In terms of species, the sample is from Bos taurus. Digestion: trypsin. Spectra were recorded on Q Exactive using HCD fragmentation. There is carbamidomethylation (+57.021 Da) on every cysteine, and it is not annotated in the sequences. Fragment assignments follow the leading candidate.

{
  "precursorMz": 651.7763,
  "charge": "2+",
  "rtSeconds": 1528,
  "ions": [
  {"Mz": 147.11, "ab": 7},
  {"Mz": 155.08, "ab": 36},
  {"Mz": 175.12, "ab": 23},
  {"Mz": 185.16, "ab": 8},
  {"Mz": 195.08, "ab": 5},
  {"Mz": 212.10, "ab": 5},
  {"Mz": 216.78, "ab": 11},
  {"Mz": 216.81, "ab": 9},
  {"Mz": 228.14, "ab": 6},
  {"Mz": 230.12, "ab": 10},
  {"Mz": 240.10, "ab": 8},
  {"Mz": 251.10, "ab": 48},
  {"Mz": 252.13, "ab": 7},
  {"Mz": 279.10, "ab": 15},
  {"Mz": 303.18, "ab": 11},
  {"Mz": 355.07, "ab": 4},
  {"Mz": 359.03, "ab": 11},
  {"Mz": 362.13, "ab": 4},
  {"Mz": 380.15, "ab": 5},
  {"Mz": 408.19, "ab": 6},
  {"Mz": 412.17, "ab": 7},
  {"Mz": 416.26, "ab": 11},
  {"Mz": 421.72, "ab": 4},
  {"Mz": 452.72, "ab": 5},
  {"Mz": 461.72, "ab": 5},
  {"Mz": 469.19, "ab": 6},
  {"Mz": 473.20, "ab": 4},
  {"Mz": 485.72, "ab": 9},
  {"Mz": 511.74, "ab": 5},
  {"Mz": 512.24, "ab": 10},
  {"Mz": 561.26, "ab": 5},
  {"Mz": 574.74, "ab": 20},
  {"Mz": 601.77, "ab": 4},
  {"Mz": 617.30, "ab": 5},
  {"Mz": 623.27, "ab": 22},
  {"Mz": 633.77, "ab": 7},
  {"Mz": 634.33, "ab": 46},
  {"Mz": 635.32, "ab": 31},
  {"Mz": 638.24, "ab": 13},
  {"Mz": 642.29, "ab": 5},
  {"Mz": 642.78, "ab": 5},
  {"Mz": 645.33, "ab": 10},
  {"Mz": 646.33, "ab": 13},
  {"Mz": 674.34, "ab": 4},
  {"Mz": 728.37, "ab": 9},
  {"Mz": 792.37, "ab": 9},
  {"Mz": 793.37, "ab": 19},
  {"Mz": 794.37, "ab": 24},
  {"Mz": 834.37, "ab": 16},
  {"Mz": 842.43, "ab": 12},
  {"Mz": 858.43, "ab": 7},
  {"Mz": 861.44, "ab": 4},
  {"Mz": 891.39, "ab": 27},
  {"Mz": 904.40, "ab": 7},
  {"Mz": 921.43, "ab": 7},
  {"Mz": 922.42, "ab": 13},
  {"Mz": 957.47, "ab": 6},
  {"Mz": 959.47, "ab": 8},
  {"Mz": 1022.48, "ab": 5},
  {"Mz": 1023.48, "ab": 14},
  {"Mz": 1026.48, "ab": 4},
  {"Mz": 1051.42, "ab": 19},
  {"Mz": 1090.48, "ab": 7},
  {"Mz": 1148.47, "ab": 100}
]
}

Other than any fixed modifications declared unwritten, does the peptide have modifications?
Yes, the peptide carries deamidation on N10.

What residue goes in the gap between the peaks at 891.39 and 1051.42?
The step is 160.03; cysteine (C) with carbamidomethylation has residue mass 160.03 and matches it.

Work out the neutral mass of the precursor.
The m/z less the proton mass (1.00728), all multiplied by 2, is 1301.538 Da.

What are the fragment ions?
- 147.11: y1 +K
- 638.24: y5
- 834.37: y7 +PV
- 891.39: y8 +G
- 1051.42: y9 +C
- 1148.47: y10 +P
- 574.74: y10^2
- 623.27: y11^2 +P
- 155.08: b2 +GP
- 252.13: b3 +P
- 412.17: b4 +C
- 469.19: b5 +G

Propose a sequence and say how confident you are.
GPPCGPVSCN(+0.98)EK (fairly high)